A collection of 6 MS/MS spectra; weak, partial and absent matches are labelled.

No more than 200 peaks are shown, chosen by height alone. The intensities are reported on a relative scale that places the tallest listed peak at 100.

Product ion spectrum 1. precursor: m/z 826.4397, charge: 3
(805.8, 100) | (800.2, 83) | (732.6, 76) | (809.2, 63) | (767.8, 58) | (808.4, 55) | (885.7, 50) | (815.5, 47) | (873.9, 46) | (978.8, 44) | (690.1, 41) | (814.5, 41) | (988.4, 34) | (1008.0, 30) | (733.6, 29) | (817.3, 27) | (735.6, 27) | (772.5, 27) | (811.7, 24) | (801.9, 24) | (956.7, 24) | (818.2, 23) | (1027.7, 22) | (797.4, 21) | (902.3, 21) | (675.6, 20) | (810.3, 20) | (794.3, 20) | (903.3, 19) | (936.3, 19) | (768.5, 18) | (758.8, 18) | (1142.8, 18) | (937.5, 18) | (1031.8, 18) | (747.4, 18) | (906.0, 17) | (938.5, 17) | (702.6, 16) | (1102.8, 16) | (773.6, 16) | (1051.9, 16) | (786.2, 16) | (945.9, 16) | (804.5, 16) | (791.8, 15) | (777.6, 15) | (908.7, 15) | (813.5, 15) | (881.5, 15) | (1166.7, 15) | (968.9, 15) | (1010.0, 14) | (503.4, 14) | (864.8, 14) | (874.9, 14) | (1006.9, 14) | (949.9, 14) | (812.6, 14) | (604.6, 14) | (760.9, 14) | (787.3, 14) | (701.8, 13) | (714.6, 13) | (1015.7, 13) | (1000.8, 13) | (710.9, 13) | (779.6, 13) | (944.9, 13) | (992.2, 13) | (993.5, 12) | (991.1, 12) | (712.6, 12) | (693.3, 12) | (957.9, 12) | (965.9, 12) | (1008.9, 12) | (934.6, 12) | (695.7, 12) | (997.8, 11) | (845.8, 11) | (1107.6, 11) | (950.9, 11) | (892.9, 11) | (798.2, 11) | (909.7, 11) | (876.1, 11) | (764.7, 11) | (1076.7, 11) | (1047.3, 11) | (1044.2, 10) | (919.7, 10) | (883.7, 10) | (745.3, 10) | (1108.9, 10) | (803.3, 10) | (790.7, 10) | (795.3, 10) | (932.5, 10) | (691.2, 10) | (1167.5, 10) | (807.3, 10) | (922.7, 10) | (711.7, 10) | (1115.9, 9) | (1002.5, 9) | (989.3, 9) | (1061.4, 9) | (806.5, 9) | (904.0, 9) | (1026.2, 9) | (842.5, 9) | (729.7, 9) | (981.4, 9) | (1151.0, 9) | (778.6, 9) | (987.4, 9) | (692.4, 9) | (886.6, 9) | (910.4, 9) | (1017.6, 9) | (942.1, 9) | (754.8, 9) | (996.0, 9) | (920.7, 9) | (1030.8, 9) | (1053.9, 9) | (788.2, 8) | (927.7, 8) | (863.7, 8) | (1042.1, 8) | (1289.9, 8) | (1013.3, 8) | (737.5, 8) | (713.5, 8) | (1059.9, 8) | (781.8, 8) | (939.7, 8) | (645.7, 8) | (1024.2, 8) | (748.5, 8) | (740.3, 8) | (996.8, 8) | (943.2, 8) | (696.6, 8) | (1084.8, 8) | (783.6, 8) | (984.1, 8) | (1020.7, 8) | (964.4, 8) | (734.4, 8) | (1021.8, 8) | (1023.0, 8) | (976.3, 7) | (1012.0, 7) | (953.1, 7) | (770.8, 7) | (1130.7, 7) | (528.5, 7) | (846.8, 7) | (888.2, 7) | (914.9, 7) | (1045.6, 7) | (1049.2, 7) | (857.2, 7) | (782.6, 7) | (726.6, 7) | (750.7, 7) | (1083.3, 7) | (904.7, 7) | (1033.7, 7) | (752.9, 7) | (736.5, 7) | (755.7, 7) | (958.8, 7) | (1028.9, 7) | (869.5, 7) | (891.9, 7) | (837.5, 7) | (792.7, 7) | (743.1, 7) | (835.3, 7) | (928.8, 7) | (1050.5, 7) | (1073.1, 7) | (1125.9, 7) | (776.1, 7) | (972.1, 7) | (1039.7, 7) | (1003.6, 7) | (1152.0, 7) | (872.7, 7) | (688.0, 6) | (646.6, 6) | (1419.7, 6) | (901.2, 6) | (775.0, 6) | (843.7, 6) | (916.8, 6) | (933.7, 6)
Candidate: EGESSVSAATTSLSIIVLGATGDLAK - likely, 65%
Matched peaks: 732.6 y8 | 729.7 y15^2 | 747.4 b8 | 767.8 b16^2 | 873.9 b18^2 | 988.4 b21^2 | 733.6 y8 iso1 | 748.5 b8 iso1

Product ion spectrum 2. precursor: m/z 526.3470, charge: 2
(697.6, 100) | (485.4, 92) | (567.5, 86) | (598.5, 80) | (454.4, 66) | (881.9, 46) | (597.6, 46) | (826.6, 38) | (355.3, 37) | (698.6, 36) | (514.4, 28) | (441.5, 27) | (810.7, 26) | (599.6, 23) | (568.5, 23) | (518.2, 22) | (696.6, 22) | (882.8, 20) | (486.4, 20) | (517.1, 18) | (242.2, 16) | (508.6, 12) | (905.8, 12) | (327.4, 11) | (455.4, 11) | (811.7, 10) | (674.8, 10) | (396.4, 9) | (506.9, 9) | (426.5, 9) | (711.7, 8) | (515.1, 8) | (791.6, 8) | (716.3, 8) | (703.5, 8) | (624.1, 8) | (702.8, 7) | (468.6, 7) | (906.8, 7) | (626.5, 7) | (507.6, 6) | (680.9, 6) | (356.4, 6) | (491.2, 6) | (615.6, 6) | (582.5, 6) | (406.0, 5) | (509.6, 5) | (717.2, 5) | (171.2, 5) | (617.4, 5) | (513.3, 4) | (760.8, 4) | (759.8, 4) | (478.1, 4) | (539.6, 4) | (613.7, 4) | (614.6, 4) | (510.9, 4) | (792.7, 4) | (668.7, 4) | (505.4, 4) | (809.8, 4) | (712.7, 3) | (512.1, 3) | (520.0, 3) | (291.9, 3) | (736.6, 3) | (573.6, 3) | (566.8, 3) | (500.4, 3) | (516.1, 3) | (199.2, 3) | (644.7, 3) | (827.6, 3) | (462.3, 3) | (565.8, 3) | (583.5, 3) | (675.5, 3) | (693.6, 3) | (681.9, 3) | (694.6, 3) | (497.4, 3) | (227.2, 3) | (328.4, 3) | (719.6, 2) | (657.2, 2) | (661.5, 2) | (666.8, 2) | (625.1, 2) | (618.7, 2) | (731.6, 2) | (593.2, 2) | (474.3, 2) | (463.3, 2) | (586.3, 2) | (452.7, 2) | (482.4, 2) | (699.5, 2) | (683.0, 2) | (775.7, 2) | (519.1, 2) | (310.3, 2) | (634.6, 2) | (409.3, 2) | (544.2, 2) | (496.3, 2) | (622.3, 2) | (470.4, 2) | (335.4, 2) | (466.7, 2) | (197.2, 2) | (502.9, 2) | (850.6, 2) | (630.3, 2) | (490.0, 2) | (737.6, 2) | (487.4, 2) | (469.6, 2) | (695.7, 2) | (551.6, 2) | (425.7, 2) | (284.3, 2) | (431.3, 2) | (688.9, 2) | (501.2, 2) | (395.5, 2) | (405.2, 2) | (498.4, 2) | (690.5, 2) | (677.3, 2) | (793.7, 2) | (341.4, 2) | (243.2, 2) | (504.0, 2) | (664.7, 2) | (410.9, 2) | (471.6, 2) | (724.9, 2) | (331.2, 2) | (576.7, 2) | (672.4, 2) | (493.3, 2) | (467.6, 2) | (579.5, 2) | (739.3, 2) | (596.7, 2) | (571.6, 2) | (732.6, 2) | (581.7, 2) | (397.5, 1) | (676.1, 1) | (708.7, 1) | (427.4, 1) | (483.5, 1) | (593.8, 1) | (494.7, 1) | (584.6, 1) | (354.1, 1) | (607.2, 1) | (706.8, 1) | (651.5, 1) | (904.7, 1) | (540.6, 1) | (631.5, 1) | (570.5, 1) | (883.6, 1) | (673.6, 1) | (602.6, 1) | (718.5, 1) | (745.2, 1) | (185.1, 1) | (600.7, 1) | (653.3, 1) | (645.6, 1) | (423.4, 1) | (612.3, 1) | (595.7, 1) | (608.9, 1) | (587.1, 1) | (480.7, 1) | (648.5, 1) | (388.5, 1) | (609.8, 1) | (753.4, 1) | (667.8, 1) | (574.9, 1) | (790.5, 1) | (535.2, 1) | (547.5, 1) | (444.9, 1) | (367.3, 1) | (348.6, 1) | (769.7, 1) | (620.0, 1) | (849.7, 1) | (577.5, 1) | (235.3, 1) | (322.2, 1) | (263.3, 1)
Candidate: unassigned

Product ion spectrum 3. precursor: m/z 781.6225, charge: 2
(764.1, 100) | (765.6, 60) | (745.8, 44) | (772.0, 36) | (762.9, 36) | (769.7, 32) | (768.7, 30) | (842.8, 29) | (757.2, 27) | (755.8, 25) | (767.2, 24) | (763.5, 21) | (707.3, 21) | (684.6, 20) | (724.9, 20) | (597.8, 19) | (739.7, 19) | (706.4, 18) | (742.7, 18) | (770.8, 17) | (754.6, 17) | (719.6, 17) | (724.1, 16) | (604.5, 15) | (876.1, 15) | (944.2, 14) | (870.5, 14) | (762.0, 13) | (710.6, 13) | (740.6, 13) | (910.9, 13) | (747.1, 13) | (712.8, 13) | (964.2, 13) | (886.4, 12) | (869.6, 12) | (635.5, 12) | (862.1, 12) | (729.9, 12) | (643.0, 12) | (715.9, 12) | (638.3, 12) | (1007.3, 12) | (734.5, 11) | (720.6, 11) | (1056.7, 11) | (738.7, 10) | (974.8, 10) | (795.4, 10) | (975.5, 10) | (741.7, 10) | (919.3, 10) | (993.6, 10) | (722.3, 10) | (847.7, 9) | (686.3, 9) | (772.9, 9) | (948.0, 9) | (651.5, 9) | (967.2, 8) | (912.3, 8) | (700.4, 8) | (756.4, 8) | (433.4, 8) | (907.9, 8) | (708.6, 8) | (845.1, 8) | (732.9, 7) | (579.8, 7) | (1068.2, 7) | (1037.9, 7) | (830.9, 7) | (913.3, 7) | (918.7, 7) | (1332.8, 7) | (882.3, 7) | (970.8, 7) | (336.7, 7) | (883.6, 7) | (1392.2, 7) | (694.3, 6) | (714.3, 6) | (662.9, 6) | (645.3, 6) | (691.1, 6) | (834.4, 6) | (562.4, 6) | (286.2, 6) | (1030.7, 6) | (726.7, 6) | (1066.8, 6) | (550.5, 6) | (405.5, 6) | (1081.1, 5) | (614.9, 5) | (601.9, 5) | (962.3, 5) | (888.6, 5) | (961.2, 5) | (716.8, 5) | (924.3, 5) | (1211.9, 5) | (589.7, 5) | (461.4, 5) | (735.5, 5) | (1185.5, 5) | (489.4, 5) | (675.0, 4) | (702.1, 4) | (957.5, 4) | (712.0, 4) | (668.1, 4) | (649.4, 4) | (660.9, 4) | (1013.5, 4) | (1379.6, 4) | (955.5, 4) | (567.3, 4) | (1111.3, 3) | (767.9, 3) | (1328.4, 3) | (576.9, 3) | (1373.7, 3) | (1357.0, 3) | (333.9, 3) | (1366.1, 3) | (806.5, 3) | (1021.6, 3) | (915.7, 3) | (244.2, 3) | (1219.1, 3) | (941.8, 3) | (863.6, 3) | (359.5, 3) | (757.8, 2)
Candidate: no reliable match

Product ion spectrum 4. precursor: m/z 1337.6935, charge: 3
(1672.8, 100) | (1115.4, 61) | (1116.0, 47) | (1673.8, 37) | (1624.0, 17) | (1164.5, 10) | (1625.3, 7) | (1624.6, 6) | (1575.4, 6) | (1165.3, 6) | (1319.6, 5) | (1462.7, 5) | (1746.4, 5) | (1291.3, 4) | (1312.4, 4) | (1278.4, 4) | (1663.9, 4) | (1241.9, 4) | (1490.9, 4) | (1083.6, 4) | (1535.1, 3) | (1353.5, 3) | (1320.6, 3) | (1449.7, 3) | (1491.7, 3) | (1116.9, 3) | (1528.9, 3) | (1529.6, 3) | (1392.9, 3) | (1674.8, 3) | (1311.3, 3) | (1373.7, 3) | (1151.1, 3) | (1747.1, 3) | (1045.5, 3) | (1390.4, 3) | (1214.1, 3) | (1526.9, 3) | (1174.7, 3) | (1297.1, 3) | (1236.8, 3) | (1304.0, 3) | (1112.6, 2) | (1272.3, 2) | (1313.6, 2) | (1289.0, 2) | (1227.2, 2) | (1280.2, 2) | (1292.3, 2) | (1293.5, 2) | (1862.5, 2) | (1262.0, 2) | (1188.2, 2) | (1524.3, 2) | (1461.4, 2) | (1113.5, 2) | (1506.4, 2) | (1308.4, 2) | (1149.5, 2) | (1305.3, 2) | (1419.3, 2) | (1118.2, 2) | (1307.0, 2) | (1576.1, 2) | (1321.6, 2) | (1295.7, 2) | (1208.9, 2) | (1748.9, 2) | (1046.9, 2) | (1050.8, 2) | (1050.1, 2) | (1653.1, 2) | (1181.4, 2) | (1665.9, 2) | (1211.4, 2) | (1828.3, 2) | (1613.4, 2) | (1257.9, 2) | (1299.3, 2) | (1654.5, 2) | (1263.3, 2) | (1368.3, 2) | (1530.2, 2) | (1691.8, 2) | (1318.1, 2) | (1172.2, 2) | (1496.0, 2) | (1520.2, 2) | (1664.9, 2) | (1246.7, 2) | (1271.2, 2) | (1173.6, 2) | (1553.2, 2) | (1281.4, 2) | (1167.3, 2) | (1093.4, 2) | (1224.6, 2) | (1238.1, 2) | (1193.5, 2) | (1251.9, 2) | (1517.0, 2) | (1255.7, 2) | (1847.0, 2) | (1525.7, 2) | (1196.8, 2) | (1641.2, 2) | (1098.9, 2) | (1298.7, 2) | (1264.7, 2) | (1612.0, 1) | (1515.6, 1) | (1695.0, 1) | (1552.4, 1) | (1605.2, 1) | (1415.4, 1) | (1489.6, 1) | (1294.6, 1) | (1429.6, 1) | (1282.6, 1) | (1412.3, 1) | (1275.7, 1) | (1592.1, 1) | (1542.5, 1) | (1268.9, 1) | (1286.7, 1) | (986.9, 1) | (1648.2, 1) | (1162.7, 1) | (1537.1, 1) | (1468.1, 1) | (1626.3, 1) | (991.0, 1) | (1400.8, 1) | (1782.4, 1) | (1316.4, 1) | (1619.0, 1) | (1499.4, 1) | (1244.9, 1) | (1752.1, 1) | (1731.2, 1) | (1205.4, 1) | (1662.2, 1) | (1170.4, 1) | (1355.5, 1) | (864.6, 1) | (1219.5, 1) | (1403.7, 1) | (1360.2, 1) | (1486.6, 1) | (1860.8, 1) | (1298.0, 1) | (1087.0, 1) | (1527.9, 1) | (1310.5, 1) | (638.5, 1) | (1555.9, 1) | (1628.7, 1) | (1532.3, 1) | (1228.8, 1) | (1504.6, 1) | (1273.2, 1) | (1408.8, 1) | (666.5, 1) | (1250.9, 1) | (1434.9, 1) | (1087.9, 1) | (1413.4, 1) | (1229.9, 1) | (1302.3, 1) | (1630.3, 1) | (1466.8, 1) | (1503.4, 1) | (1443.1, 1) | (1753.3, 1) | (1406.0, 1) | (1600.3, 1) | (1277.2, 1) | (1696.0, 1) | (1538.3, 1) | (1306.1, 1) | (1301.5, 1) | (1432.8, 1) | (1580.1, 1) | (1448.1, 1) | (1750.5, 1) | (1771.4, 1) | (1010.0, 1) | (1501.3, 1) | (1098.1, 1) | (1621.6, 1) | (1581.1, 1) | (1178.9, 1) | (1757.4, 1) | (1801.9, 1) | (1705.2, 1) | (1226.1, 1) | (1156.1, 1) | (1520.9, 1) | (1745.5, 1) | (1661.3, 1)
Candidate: none found

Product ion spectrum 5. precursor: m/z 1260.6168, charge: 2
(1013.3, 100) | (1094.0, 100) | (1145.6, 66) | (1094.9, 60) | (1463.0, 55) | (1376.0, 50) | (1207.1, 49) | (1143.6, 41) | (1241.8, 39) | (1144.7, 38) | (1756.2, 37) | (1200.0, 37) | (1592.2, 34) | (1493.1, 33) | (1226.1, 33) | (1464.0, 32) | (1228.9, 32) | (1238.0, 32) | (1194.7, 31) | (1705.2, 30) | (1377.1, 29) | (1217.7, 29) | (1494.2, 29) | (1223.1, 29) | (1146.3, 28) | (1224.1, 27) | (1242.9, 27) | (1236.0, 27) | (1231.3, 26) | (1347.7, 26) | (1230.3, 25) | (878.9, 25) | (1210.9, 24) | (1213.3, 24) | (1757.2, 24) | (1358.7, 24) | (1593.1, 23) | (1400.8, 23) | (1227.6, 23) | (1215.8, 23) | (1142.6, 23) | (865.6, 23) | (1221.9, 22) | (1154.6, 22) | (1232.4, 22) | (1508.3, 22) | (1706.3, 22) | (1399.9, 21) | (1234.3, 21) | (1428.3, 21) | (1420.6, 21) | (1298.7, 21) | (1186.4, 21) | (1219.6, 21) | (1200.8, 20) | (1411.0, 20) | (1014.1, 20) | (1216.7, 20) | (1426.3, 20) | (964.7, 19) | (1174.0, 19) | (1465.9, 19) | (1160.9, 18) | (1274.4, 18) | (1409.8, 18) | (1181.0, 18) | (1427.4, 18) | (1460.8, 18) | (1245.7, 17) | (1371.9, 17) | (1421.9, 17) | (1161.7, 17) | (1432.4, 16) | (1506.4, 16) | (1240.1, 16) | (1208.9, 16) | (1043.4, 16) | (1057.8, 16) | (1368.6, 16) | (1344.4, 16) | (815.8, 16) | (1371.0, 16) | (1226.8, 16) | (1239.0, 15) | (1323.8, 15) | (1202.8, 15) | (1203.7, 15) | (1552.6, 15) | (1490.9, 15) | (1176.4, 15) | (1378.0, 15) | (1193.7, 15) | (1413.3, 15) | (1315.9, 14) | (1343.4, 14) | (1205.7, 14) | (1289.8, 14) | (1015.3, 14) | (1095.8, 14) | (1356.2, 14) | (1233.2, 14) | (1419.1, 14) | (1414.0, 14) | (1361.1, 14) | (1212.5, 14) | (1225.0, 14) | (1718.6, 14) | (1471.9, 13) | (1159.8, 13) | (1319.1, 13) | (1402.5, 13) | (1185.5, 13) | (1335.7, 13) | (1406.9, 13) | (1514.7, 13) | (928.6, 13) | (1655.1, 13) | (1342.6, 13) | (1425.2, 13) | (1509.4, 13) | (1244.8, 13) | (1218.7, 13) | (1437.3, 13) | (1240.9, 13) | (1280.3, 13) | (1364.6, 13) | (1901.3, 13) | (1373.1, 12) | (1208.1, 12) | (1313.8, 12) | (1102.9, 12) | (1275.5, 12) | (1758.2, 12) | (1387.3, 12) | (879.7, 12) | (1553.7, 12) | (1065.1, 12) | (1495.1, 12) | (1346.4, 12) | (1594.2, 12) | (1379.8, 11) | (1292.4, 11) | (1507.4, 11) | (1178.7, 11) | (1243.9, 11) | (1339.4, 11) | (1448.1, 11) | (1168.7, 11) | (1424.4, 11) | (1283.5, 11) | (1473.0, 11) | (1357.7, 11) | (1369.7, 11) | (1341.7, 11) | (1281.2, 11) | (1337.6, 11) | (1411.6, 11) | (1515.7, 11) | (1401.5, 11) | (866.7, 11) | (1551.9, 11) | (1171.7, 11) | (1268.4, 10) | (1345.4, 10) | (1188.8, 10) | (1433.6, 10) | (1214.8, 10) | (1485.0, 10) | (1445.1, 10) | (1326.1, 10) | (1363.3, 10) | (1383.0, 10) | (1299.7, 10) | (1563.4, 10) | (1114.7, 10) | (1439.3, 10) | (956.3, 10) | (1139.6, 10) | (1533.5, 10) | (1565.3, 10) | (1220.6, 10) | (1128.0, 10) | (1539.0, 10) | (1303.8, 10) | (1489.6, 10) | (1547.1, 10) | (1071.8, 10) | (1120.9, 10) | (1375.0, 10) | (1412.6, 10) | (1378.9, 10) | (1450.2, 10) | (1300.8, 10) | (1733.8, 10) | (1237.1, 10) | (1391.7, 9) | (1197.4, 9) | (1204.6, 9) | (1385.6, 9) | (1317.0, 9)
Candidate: not identified

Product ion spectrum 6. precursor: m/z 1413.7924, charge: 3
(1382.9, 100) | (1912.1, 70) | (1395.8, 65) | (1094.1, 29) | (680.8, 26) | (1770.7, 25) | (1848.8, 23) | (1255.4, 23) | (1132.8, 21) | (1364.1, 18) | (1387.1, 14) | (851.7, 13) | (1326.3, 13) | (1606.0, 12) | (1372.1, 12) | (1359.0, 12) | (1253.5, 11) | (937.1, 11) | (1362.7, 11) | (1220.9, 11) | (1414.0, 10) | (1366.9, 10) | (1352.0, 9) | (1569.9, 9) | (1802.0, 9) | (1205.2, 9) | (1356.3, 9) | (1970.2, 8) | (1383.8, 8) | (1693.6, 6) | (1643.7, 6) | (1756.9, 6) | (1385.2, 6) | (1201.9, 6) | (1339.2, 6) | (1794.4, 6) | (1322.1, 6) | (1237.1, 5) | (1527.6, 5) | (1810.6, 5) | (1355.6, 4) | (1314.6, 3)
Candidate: no confident match

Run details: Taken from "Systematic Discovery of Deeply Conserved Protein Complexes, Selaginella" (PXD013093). Sample origin: Selaginella moellendorffii. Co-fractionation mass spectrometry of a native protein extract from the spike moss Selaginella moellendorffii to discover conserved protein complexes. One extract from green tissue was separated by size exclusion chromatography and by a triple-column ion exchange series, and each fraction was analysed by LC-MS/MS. Peptides were produced with trypsin as the protease. The mass spectrometer was Orbitrap Fusion Lumos. Fragment m/z values are accurate only to about 0.5.